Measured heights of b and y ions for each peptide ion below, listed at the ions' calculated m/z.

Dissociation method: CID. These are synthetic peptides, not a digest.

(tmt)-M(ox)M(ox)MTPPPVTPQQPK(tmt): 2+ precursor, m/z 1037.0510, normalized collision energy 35
376.276=33 y1+
473.328=40 y2+
601.387=7 y3+
659.390=13 y10++
756.329=47 b4+
826.498=53 y5+
927.546=20 y6+
1146.556=7 b8+
1220.720=13 y9+
1247.604=20 b9+
1317.773=100 y10+
1600.773=7 b12+

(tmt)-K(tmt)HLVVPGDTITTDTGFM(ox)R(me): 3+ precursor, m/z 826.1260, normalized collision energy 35
362.747=12 b2++
419.289=22 b3++
468.823=52 b4++
518.358=100 b5++
540.260=2 y4+
566.884=4 b6++
586.784=1 y10++
587.428=4 b1+
595.395=3 b7++
641.308=12 y5+
644.298=2 y11++
652.908=27 b8++
703.432=12 b9++
721.335=25 y13++
724.487=3 b2+
756.334=5 y6+
759.974=13 b10++
770.869=6 y14++
810.498=13 b11++
837.571=2 b3+
857.382=5 y7+
861.022=5 b12++
918.535=25 b13++
936.639=8 b4+
945.475=2 y17++
958.430=16 y8+
969.059=3 b14++
997.570=2 b15++
1035.708=28 b5+
1071.514=7 y9+
1144.622=2 b17++
1172.562=11 y10+
1287.589=1 y11+
1344.610=1 y12+
1441.663=22 y13+
1540.731=3 y14+

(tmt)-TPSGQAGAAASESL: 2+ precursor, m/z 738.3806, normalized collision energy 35
219.134=6 y2+
331.218=52 b1+
348.177=6 y3+
428.271=6 b2+
435.209=24 y4+
506.246=30 y5+
515.303=13 b3+
572.324=6 b4+
577.283=46 y6+
648.320=6 y7+
700.383=30 b5+
705.341=33 y8+
771.420=35 b6+
776.378=22 y9+
828.441=13 b7+
899.478=96 b8+
904.437=4 y10+
961.458=11 y11+
970.516=87 b9+
1041.553=100 b10+
1128.585=24 b11+
1145.543=74 y13+
1257.627=7 b12+

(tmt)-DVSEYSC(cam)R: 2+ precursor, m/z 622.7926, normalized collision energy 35
175.119=1 y1+
335.150=4 y2+
345.197=52 b1+
422.182=6 y3+
444.266=22 b2+
531.298=20 b3+
585.245=89 y4+
660.340=100 b4+
714.288=8 y5+
801.320=38 y6+
823.404=52 b5+
900.388=64 y7+
910.436=39 b6+
1070.466=16 b7+

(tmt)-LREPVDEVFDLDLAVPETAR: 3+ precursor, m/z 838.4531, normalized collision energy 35
347.204=2 y3+
412.763=1 b5++
428.748=3 y8++
470.277=16 b6++
476.246=1 y4+
534.798=3 b7++
542.803=1 y10++
573.299=27 y5+
584.332=6 b8++
628.398=2 b3+
657.866=7 b9++
672.367=44 y6+
673.851=100 y12++
715.380=42 b10++
723.385=2 y13++
725.451=1 b4+
743.405=20 y7+
771.922=14 b11++
824.519=3 b5+
829.435=41 b12++
856.489=12 y8+
885.977=25 b13++
921.496=42 b14++
939.546=3 b6+
971.516=39 y9+
1068.589=2 b7+
1084.078=1 b17++
1084.600=10 y10+
1086.053=5 y19++
1167.657=3 b8+
1170.120=2 b19++
1199.627=4 y11+
1346.695=2 y12+
1574.806=3 y14+

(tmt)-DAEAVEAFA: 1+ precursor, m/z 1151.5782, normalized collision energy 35
345.197=3 b1+
416.234=4 b2+
545.277=24 b3+
616.314=33 b4+
715.382=41 b5+
844.425=74 b6+
915.462=100 b7+
1062.531=74 b8+

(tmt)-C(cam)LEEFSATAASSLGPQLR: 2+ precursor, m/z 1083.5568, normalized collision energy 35
390.201=27 b1+
416.262=1 y3+
500.283=1 y10++
503.285=23 b2+
513.314=11 y4+
570.336=29 y5+
629.841=1 y13++
632.328=64 b3+
683.420=15 y6+
761.370=100 b4+
770.452=28 y7+
832.418=3 y16++
857.484=43 y8+
888.960=2 y17++
908.439=60 b5+
928.521=49 y9+
995.471=48 b6+
999.558=47 y10+
1066.508=38 b7+
1100.606=46 y11+
1167.555=28 b8+
1171.643=50 y12+
1238.592=22 b9+
1258.675=78 y13+
1309.630=36 b10+
1396.662=18 b11+
1405.743=74 y14+
1483.694=5 b12+
1534.786=49 y15+
1596.778=4 b13+
1653.799=15 b14+
1663.829=31 y16+
1776.913=25 y17+
1878.911=3 b16+
1991.995=8 b17+

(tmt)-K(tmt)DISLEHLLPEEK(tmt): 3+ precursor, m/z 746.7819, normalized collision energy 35
351.731=2 b2++
376.276=13 y1+
451.789=2 b4++
505.318=4 y2+
508.331=4 b5++
547.824=3 y7++
572.853=16 b6++
587.428=2 b1+
612.345=1 y8++
634.361=3 y3+
641.382=66 b7++
668.887=2 y9++
697.924=100 b8++
702.455=8 b2+
712.403=2 y10++
731.414=74 y4+
754.466=21 b9++
768.945=1 y11++
802.992=3 b10++
826.459=1 y12++
844.498=20 y5+
867.514=2 b11++
902.571=2 b4+
932.035=9 b12++
957.582=7 y6+
1015.655=2 b5+
1094.641=2 y7+
1144.698=6 b6+
1336.767=6 y9+

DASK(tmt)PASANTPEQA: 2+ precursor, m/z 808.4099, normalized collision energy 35
444.209=55 y4+
545.257=11 y5+
586.809=7 b10++
631.361=50 b4+
635.335=3 b11++
659.299=6 y6+
671.862=8 y11++
699.857=12 b12++
715.378=9 y12++
728.414=3 b5+
730.337=5 y7+
750.896=3 y13++
763.886=61 b13++
817.369=3 y8+
886.483=8 b7+
957.520=17 b8+
985.458=35 y10+
1071.563=16 b9+
1172.611=100 b10+
1398.706=6 b12+

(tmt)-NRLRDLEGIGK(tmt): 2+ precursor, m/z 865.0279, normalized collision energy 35
376.276=9 y1+
433.297=14 y2+
442.767=3 b5++
500.314=4 b2+
546.381=5 y3+
563.830=7 b7++
592.341=2 b8++
603.403=45 y4+
613.398=2 b3+
648.883=4 b9++
677.394=9 b10++
693.425=11 y10++
732.445=9 y5+
769.499=18 b4+
845.529=100 y6+
884.526=25 b5+
960.556=24 y7+
997.610=7 b6+
1116.657=4 y8+
1126.653=24 b7+
1183.674=4 b8+
1229.741=4 y9+
1296.759=4 b9+
1353.780=5 b10+
1385.843=1 y10+

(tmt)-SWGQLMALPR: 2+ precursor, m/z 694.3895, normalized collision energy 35
272.172=21 y2+
317.202=34 b1+
350.712=1 y6++
385.256=10 y3+
414.742=2 y7++
456.293=22 y4+
503.282=23 b2+
536.292=4 y9++
560.303=22 b3+
587.333=33 y5+
688.362=18 b4+
700.417=15 y6+
801.446=73 b5+
828.476=18 y7+
885.497=81 y8+
932.486=49 b6+
1003.523=100 b7+
1071.577=67 y9+
1116.607=81 b8+
1213.660=12 b9+

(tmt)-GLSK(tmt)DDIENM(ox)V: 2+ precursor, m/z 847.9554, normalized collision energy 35
480.300=46 b5++
537.813=100 b6++
594.355=15 b7++
658.877=54 b8++
715.898=62 b9++
789.416=46 b10++
959.593=23 b5+
1074.620=23 b6+
1187.704=8 b7+

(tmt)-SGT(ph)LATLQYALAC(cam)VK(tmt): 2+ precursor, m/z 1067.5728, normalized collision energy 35
317.202=8 b1+
374.224=6 b2+
376.276=100 y1+
475.344=23 y2+
527.302=11 y7++
555.238=15 b3+
591.331=6 y8++
635.375=41 y3+
668.322=9 b4+
698.397=2 y10++
706.412=49 y4+
733.916=15 y11++
739.359=41 b5+
790.458=12 y12++
819.496=25 y5+
840.407=11 b6+
880.965=27 y13++
890.533=61 y6+
909.475=35 y14++
953.491=61 b7+
1053.596=57 y7+
1081.549=20 b8+
1181.655=39 y8+
1244.613=16 b9+
1294.739=35 y9+
1315.650=13 b10+
1395.787=44 y10+
1428.734=20 b11+
1466.824=52 y11+
1499.771=14 b12+
1579.908=51 y12+
1659.802=9 b13+
1758.870=34 b14+
1760.922=3 y13+
1817.943=2 y14+